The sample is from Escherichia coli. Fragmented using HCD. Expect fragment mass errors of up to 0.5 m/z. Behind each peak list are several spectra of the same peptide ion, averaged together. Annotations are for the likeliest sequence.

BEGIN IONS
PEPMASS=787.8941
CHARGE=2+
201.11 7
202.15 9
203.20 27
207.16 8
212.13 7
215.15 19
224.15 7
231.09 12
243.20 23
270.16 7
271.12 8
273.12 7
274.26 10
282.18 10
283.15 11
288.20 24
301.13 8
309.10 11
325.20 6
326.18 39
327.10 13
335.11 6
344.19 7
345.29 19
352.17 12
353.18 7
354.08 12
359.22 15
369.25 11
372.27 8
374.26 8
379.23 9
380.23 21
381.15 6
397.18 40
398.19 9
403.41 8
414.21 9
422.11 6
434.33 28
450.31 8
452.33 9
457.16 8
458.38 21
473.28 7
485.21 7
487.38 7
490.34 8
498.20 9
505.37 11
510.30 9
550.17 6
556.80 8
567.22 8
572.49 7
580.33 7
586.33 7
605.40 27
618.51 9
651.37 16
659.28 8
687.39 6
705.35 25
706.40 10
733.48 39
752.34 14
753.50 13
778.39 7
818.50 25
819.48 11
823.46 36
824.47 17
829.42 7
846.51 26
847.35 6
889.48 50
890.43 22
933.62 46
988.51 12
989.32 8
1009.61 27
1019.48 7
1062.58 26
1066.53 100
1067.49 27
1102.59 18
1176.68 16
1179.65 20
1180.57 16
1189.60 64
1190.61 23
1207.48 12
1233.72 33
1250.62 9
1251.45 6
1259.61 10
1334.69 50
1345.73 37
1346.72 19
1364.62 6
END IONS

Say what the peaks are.
y2 +VR = 274.26, y3 +A = 345.29, y4 +I = 458.38, y5 +F = 605.40, y6 +Q = 733.48, y7 +L = 846.51, y8 +S = 933.62, y9 +E = 1062.58, y10 +N = 1176.68, y11 +G = 1233.72, y12 +T = 1334.69, y7-NH3 = 829.42, b2-NH3 = 224.15, b3-NH3 = 325.20, a5 = 485.21, y7 M+1 = 847.35

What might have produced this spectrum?
Q[Gln->pyro-Glu]ETGNESLQFIAVR (99%)

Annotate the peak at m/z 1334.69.
m/z 1334.69 is due to y12, that is, the last 12 residues (TGNESLQFIAVR), charge 1+.

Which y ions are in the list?
y2, y3, y4, y5, y6, y7, y8, y9, y10, y11 and y12.